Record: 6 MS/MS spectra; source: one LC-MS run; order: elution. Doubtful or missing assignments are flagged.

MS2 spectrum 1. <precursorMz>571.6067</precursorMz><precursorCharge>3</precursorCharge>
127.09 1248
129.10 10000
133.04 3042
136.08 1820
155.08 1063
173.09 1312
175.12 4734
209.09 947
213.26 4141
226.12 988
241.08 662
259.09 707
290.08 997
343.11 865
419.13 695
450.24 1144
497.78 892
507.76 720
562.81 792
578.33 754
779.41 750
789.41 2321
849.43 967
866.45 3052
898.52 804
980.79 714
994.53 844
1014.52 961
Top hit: EAC(+57.02)EEVKSSNKFQR picked at isotope +1 [90%]
Chemical formula: C70H114N22O26S
Fragment annotation:
| m/z | ion |
|---|---|
| 175.12 | y(1) |
| 866.45 | y(7) |
| 133.04 | imm. C(cam) |
| 173.09 | a(2) |
| 450.24 | y(3) |
| 849.43 | y(7)-NH3 |
| 497.78 | y(8)++ |
| 343.11 | b(3)-H2O |
| 994.53 | y(8) |
| 578.33 | y(4) |
| 779.41 | y(6) |

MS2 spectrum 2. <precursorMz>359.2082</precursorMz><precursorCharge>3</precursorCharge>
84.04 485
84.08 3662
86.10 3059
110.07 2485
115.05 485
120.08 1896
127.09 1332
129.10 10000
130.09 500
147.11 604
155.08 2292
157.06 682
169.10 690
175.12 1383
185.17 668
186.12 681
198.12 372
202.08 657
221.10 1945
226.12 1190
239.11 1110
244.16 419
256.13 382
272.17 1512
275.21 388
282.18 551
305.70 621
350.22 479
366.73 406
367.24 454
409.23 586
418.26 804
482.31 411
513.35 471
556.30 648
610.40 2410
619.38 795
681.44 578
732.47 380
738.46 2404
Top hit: unassigned

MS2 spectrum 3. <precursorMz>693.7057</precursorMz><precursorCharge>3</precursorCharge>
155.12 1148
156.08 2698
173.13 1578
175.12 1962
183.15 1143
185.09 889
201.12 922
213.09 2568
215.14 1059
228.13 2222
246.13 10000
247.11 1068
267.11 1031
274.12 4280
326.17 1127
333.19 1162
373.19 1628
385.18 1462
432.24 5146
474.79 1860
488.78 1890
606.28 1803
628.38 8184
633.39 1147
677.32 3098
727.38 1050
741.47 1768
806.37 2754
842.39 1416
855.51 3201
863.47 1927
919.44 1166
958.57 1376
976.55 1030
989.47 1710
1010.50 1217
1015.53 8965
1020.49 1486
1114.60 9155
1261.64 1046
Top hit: ARKPPTPDIIFDTLQTQH picked at isotope +1 [90%]
Chemical formula: C93H148N26O28
Fragment annotation:
| m/z | ion |
|---|---|
| 432.24 | b(8)++ |
| 156.08 | y(1) |
| 863.47 | b(8) |
| 488.78 | b(9)++ |
| 989.47 | y(8) |
| 385.18 | y(3) |
| 842.39 | y(7) |
| 958.57 | b(9)-H2O |
| 633.39 | b(6)-H2O |
| 727.38 | y(6) |
| 267.11 | y(2)-NH3 |
| 976.55 | b(9) |

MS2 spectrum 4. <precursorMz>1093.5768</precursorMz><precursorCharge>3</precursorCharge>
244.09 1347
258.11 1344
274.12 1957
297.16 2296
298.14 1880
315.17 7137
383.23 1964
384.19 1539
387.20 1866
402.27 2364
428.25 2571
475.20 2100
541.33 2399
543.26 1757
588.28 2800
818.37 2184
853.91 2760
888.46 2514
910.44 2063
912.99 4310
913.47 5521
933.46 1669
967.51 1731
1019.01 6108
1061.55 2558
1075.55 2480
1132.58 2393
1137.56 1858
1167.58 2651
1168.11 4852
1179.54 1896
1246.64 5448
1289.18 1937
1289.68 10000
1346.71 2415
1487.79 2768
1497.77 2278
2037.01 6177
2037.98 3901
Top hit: NSLC(+57.02)LISGVALLPDGGTIHRVTDEDLEAIAK picked at isotope +1 [90%]
Chemical formula: C141H237N39O48S
Fragment annotation:
| m/z | ion |
|---|---|
| 1289.68 | y(25)++ M+1 |
| 315.17 | b(3) |
| 2037.01 | y(19) |
| 1019.01 | y(19)++ |
| 912.99 | y(17)++ |
| 588.28 | b(5) |
| 888.46 | y(8) |
| 1075.55 | y(20)++ |
| 402.27 | y(4) |
| 297.16 | b(3)-H2O |
| 475.20 | b(4) |
| 1289.18 | y(25)++ |
| 298.14 | b(3)-NH3 |
| 387.20 | int(LC(+57.02)L) |

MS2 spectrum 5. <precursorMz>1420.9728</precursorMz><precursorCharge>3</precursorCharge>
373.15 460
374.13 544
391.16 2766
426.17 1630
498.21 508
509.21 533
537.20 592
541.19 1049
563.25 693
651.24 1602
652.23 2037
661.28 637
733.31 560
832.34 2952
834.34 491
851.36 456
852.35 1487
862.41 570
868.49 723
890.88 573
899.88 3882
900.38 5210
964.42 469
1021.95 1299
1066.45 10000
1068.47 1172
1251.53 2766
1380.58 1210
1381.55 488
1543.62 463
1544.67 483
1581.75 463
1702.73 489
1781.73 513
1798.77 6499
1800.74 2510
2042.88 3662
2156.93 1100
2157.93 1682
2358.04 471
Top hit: QDFYDISLVDGYNIQMSINPFPGTYEGQPHGNYYC(+57.02)R picked at isotope +2 [80%]; or QDFYDISLVDGYNIQMSIN(+0.98)PFPGTYEGQPHGNYYC(+57.02)R picked at isotope +1 [5%]; or other [15%]
A deamidated peptide is hard to tell from a heavier isotope of the unmodified one.
Fragment annotation (best match):
| m/z | ion |
|---|---|
| 1066.45 | y(8) |
| 1798.77 | y(15) |
| 900.38 | y(15)++ M+1 |
| 899.88 | y(15)++ |
| 2042.88 | y(17) |
| 832.34 | y(6) |
| 391.16 | b(3) |
| 1251.53 | y(10) |
| 652.23 | b(5)-NH3 |
| 2157.93 | y(18) M+1 |
| 426.17 | int(DFY) |
| 651.24 | b(5)-H2O |
| 1021.95 | y(17)++ |
| 1380.58 | y(11) |
| 2156.93 | y(18) |
| 541.19 | int(DFYD) |
| 661.28 | y(4) |
| 537.20 | b(4)-NH3 |
| 890.88 | y(15)-H2O++ |
| 374.13 | b(3)-NH3 |
| 1781.73 | y(15)-NH3 |
| 498.21 | y(3) |
| 964.42 | y(16)-H2O++ |
| 1543.62 | y(12) |
| 373.15 | b(3)-H2O |
| 851.36 | y(14)++ |

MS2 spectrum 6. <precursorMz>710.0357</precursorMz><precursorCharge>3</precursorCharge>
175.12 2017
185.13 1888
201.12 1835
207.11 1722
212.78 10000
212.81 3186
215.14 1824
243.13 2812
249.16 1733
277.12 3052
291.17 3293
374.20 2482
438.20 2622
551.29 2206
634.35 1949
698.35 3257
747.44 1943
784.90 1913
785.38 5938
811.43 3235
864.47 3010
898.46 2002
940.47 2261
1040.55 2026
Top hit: GKDQGGELLAAFELFLM(+15.99)SGK picked at isotope +1 [90%]
Chemical formula: C95H151N23O30S
Fragment annotation:
| m/z | ion |
|---|---|
| 785.38 | b(8) |
| 291.17 | y(3) |
| 698.35 | y(6) |
| 811.43 | y(7) |
| 438.20 | y(4) |
| 374.20 | y(4)-CH4SO |
| 940.47 | y(8) |
| 551.29 | y(5) |
| 1040.55 | b(11) |
| 898.46 | b(9) |
| 634.35 | y(6)-CH4SO |
| 747.44 | y(7)-CH4SO |

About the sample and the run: organism=Dreissena polymorpha. Hemolymph centrifuged into hemocytes (Tri-reagent extraction) and plasma (acetone precipitation); short SDS-PAGE migration, single band, trypsin digestion; nanoLC C18 90 min gradient, Q Exactive HF data-dependent Top20, spectral counting. Proteins were subjected to digestion with trypsin. Spectra were acquired on Q Exactive HF.